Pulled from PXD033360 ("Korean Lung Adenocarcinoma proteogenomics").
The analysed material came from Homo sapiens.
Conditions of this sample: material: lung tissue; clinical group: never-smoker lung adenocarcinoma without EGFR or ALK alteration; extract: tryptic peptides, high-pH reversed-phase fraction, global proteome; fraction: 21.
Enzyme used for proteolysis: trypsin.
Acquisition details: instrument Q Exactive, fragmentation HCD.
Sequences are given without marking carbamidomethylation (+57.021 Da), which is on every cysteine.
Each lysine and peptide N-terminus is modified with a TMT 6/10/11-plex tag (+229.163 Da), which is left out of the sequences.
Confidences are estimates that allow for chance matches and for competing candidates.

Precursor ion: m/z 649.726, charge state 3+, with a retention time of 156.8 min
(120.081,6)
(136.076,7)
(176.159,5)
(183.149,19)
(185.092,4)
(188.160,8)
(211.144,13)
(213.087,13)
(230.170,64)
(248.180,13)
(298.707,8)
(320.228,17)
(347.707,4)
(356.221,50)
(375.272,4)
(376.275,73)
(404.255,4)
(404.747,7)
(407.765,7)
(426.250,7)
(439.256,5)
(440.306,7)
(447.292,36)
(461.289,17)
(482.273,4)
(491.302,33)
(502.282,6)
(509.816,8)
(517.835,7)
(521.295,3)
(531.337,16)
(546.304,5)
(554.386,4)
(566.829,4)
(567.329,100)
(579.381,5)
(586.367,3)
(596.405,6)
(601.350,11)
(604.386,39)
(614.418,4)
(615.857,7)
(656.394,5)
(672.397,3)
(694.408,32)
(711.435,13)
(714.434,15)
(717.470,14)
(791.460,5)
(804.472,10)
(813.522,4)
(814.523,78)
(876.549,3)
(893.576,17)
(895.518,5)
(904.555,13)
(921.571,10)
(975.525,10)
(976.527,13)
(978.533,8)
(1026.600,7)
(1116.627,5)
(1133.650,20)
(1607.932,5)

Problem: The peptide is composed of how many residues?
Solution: It contains 13 residues.

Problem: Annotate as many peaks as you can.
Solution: y1 +K 376.275; y2 +D 491.302; y3 +L 604.386; y4 +L 717.470; y5 +P 814.523; y5^2 407.765; y7 +PD 1026.600; b2 +PL 440.306; b3 +R 596.405; b3^2 298.707; b4 +D 711.435; b4^2 356.221; b5^2 +P 404.747; b6 +L 921.571; b6^2 461.289; b7^2 +P 509.816; b8 +D 1133.650; b8^2 567.329; b9^2 +P 615.857; b10^2 +L 672.397; b3-NH3 579.381; b4-NH3 694.408; b4-NH3^2 347.707; b5-NH3 791.460; b8-NH3 1116.627; a6 893.576; internal PL-CO 183.149; internal DP-CO 185.092; internal PL 211.144; internal DP 213.087; internal DPLL 439.256; internal LRDP 482.273; whole tag 230.170

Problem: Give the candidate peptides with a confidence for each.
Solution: PLRDPLPDPLLDK (prob. 0.99)

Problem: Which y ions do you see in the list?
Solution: y1, y2, y3, y4, y5 and y7.

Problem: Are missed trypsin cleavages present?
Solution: The chain stayed uncut after R3, which makes 1.

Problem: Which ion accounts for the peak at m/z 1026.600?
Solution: At m/z 1026.600: y7, corresponding to the last 7 residues (PDPLLDK), charge 1+.